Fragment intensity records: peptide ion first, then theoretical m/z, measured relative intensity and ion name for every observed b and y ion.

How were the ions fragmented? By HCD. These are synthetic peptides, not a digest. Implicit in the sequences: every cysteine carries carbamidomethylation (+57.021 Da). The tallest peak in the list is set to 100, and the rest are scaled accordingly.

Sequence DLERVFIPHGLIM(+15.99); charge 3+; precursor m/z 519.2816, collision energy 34
<pre>
582.812/100 <b(10)(2+)>
166.053/62 <y(1)>
873.483/40 <b(7)>
639.354/39 <b(11)(2+)>
760.399/39 <b(6)>
554.301/25 <b(9)(2+)>
613.330/18 <b(5)>
683.354/13 <y(6)>
279.137/8 <y(2)>
514.262/7 <b(4)>
695.896/6 <b(12)(2+)>
485.771/5 <b(8)(2+)>
664.363/5 <y(11)(2+)>
380.703/4 <b(6)(2+)>
229.118/3 <b(2)>
437.245/3 <b(7)(2+)>
307.169/2 <b(5)(2+)>
449.243/2 <y(4)>
586.302/2 <y(5)>
257.635/1 <b(4)(2+)>
</pre>

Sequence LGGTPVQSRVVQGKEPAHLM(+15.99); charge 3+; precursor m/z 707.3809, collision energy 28
<pre>
896.495/100 <b(9)>
1004.026/18 <y(19)(2+)>
329.182/15 <b(4)>
975.515/11 <y(18)(2+)>
166.053/10 <y(1)>
798.420/9 <y(14)(2+)>
228.134/8 <b(3)>
584.286/8 <y(5)>
921.503/8 <b(18)(2+)>
734.390/7 <y(13)(2+)>
171.113/6 <b(2)>
279.137/6 <y(2)>
847.954/5 <y(15)(2+)>
898.445/5 <y(8)>
498.285/3 <b(10)(2+)>
713.329/3 <y(6)>
768.928/3 <b(15)(2+)>
947.004/3 <y(17)(2+)>
416.196/2 <y(3)>
449.726/2 <y(8)(2+)>
513.755/2 <y(9)(2+)>
547.819/2 <b(11)(2+)>
704.407/2 <b(14)(2+)>
978.045/2 <b(19)(2+)>
1026.504/2 <y(9)>
563.290/1 <y(10)(2+)>
611.849/1 <b(12)(2+)>
</pre>

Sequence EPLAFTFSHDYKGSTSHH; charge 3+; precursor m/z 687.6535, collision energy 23
<pre>
752.334/100 <y(13)(2+)>
825.868/98 <y(14)(2+)>
156.077/48 <y(1)>
861.387/42 <y(15)(2+)>
458.717/41 <y(8)(2+)>
701.810/33 <y(12)(2+)>
917.929/22 <y(16)(2+)>
628.276/20 <y(11)(2+)>
625.269/19 <y(6)>
953.442/17 <b(17)(2+)>
584.760/7 <y(10)(2+)>
411.224/6 <b(4)>
516.231/5 <y(9)(2+)>
340.187/4 <b(3)>
377.186/4 <y(7)(2+)>
916.427/4 <y(8)>
227.103/3 <b(2)>
293.136/3 <y(2)>
558.292/3 <b(5)>
568.247/2 <y(5)>
1031.454/2 <y(9)>
1145.526/2 <b(10)>
313.138/1 <y(6)(2+)>
380.168/1 <y(3)>
481.215/1 <y(4)>
841.396/1 <b(15)(2+)>
</pre>

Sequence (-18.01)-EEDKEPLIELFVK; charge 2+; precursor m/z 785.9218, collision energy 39
<pre>
613.246/100 <b(5)>
147.113/63 <y(1)>
246.181/54 <y(2)>
393.250/36 <y(3)>
958.597/34 <y(8)>
506.334/29 <y(4)>
823.383/27 <b(7)>
1065.510/20 <b(9)>
635.376/19 <y(5)>
484.204/18 <b(4)>
936.467/14 <b(8)>
241.082/12 <b(2)>
748.460/11 <y(6)>
710.299/7 <b(6)>
356.109/5 <b(3)>
861.544/5 <y(7)>
1087.640/5 <y(9)>
1178.594/5 <b(10)>
355.653/1 <b(6)(2+)>
412.195/1 <b(7)(2+)>
479.802/1 <y(8)(2+)>
533.259/1 <b(9)(2+)>
</pre>

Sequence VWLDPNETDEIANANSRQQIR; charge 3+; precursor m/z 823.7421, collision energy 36
<pre>
978.480/100 <y(17)(2+)>
286.155/27 <b(2)>
700.374/23 <y(12)(2+)>
1092.536/15 <y(19)(2+)>
1035.994/13 <y(18)(2+)>
808.411/12 <y(14)(2+)>
929.954/8 <y(16)(2+)>
635.852/7 <y(11)(2+)>
175.119/6 <y(1)>
757.887/6 <y(13)(2+)>
872.932/6 <y(15)(2+)>
579.310/3 <y(10)(2+)>
1027.482/3 <b(18)(2+)>
399.239/1 <b(3)>
543.792/1 <y(9)(2+)>
</pre>

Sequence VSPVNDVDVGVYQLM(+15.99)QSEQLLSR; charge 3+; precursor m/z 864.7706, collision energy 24
<pre>
262.151/100 <y(2)>
832.452/89 <y(7)>
1107.546/72 <y(9)>
375.235/67 <y(3)>
960.511/61 <y(8)>
1081.552/56 <b(11)>
834.425/50 <y(14)(2+)>
925.463/50 <b(9)>
1220.630/50 <y(10)>
175.119/39 <y(1)>
610.819/39 <y(10)(2+)>
745.420/39 <y(6)>
756.380/39 <y(12)(2+)>
826.394/39 <b(8)>
982.484/33 <b(10)>
1203.602/33 <y(21)(2+)>
488.319/28 <y(4)>
616.378/28 <y(5)>
711.367/28 <b(7)>
187.108/17 <b(2)>
1348.689/17 <y(11)>
1372.674/17 <b(13)>
1511.752/17 <y(12)>
674.848/11 <y(11)(2+)>
</pre>

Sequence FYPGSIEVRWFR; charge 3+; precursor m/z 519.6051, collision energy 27
<pre>
623.838/100 <y(10)(2+)>
575.312/9 <y(9)(2+)>
311.139/4 <b(2)>
382.222/3 <y(5)(2+)>
546.801/2 <y(8)(2+)>
705.370/2 <y(11)(2+)>
</pre>

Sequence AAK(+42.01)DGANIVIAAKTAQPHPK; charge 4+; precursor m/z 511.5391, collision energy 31
<pre>
581.341/100 <y(11)(2+)>
524.799/61 <y(10)(2+)>
630.875/47 <y(12)(2+)>
670.315/45 <b(7)>
778.421/38 <y(7)>
244.166/29 <y(2)>
783.400/26 <b(8)>
489.280/20 <y(9)(2+)>
478.277/17 <y(4)>
556.273/17 <b(6)>
147.113/11 <y(1)>
453.761/11 <y(8)(2+)>
677.373/11 <y(6)>
313.187/10 <b(3)>
485.235/9 <b(5)>
428.214/8 <b(4)>
906.516/8 <y(8)>
392.203/7 <b(8)(2+)>
977.553/6 <y(9)>
1048.590/6 <y(10)>
143.081/3 <b(2)>
335.661/3 <b(7)(2+)>
387.896/2 <y(11)(3+)>
606.336/2 <y(5)>
687.417/2 <y(13)(2+)>
744.438/2 <y(14)(2+)>
157.097/1 <b(3)(2+)>
</pre>

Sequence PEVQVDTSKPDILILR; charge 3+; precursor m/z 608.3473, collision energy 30
<pre>
227.103/100 <b(2)>
839.535/54 <y(7)>
326.171/35 <b(3)>
420.271/30 <y(7)(2+)>
454.230/21 <b(4)>
627.455/15 <y(5)>
553.298/12 <b(5)>
175.119/11 <y(1)>
514.371/11 <y(4)>
668.325/11 <b(6)>
635.872/10 <y(11)(2+)>
685.406/10 <y(12)(2+)>
798.970/10 <y(14)(2+)>
578.358/9 <y(10)(2+)>
749.435/9 <y(13)(2+)>
401.287/8 <y(3)>
484.319/5 <y(8)(2+)>
742.482/5 <y(6)>
288.203/4 <y(2)>
769.373/4 <b(7)>
856.405/4 <b(8)>
527.835/2 <y(9)(2+)>
541.280/2 <b(10)(2+)>
598.793/2 <b(11)(2+)>
863.491/2 <y(15)(2+)>
984.500/2 <b(9)>
1054.662/2 <y(9)>
1270.737/2 <y(11)>
1155.710/1 <y(10)>
</pre>

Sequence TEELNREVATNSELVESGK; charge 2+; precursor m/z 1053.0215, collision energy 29
<pre>
291.166/100 <y(3)>
420.209/94 <y(4)>
1473.682/58 <b(13)>
971.479/54 <b(8)>
737.344/52 <b(13)(2+)>
1814.877/50 <b(16)>
1685.834/46 <b(15)>
519.277/41 <y(5)>
1134.564/35 <y(11)>
1042.516/34 <b(9)>
937.976/20 <y(17)(2+)>
793.886/19 <b(14)(2+)>
1586.766/19 <b(14)>
1063.527/17 <y(10)>
1143.564/15 <b(10)>
1257.607/15 <b(11)>
1344.639/14 <b(12)>
204.134/13 <y(2)>
632.361/13 <y(6)>
872.411/12 <b(7)>
962.479/12 <y(9)>
147.113/9 <y(1)>
</pre>

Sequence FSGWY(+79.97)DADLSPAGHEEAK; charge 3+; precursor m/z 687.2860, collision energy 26
<pre>
419.706/100 <y(8)(2+)>
838.405/99 <y(8)>
913.375/64 <y(16)(2+)>
1022.329/48 <b(8)>
791.825/38 <y(14)(2+)>
956.891/28 <y(17)(2+)>
925.437/27 <y(9)>
463.222/25 <y(9)(2+)>
670.315/22 <y(6)>
147.113/18 <y(1)>
235.108/16 <b(2)>
218.150/14 <y(2)>
884.864/12 <y(15)(2+)>
741.353/10 <y(7)>
921.854/10 <b(16)(2+)>
1135.413/9 <b(9)>
519.764/8 <y(10)(2+)>
612.796/5 <y(12)(2+)>
577.278/4 <y(11)(2+)>
613.294/4 <y(5)>
292.129/3 <b(3)>
478.208/3 <b(4)>
</pre>